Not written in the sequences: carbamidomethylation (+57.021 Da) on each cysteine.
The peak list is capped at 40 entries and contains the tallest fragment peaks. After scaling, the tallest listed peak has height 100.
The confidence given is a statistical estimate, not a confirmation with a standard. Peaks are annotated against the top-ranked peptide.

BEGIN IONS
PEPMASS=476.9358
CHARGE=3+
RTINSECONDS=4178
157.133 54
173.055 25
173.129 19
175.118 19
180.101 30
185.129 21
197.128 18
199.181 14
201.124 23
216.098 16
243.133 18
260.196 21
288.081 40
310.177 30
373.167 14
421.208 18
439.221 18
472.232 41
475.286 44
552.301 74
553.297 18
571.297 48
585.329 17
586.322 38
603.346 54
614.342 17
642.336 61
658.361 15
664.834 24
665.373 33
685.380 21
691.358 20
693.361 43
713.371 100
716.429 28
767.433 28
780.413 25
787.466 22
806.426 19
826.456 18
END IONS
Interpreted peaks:
- 713.371: b6
- 642.336: b5
- 603.346: y5
- 157.133: int AL-28
- 571.297: b4
- 475.286: y4
- 472.232: b3
- 586.322: y5-17
- 716.429: y6
- 787.466: y7
- 685.380: a6
- 185.129: int AL
- 260.196: y2
- 826.456: b7
- 585.329: y5-18
- 614.342: a5
- 216.098: int QS
Candidates:
1. RWEVAALQSQLK: very strong
Modified residues: none
Precursor mass error: -2.0 ppm
Matched intensity: 52%
Bonds covered: 7 of 11
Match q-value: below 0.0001
Source protein: Cytochrome b-c1 complex subunit 2, mitochondrial (LOC100750822, G3IGA2)
Location: 148-159
Taxon: Cricetulus griseus

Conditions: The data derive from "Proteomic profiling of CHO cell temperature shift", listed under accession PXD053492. The sample is from Cricetulus griseus. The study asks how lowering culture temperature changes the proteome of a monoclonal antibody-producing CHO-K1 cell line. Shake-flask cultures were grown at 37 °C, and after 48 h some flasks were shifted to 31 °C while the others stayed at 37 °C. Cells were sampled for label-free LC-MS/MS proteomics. Proteins were subjected to digestion with trypsin. Instrument = Orbitrap Eclipse; fragmentation = HCD.